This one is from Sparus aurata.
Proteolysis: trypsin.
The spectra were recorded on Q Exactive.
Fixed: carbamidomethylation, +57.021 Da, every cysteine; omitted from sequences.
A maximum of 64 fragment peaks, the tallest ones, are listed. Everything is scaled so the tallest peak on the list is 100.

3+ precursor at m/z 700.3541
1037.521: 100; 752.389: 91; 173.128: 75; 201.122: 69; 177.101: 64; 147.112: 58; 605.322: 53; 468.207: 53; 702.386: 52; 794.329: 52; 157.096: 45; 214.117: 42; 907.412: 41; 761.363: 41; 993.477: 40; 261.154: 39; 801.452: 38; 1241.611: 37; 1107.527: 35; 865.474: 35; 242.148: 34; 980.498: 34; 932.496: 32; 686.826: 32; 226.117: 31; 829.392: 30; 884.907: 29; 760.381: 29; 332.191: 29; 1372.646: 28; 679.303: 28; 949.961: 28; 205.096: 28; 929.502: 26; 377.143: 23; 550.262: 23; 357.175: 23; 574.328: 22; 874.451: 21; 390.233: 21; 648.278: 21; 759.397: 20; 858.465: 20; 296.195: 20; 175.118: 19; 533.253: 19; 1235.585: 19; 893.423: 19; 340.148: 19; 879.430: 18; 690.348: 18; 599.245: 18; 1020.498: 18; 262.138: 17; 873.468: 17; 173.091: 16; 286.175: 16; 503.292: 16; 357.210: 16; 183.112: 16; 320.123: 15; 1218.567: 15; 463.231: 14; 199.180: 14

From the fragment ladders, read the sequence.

Converting the precursor at m/z 700.3541 (3+) to neutral mass gives 2098.040 Da.

y fragments, read from the C-terminus, starting with one water and one proton (19.018):
y1 147.112: +128.094 = K
y2 261.154: +114.042 = N
y3 332.191: +71.037 = A
y4 463.231: +131.040 = M
y5 550.262: +87.031 = S
y6 679.303: +129.041 = E
y7 794.329: +115.026 = D
y8 907.412: +113.083 = L/I
y9 1020.498: +113.086 = L/I
y10 1107.527: +87.029 = S
y11 1235.585: +128.058 = Q
y12 1372.646: +137.061 = H
From the last y ion to the whole peptide (MH+): 726.40 = an unresolved gap

Result: {726.40}HQSLLDESMANK, incomplete where a mass is shown. Each L may be isoleucine.

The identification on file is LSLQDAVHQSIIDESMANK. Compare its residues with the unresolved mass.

LSLQDAV accounts for the 726.40 gap (calc. 726.391).
Calculated mass 2098.036 Da; observed 2098.040 Da.

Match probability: 0.99
Annotation:
173.128 a2
201.122 b2
147.112 y1
794.329 y7
907.412 y8
993.477 y18(2+)
261.154 y2
1107.527 y10
686.826 y12(2+)
829.392 y15(2+)
884.907 y16-NH3(2+)
332.191 y3
1372.646 y12
679.303 y6
949.961 y17(2+)
550.262 y5
357.175 internal-LQD
296.195 b3-H2O
1235.585 y11
893.423 y16(2+)
1020.498 y9
183.112 b2-H2O
1218.567 y11-NH3
463.231 y4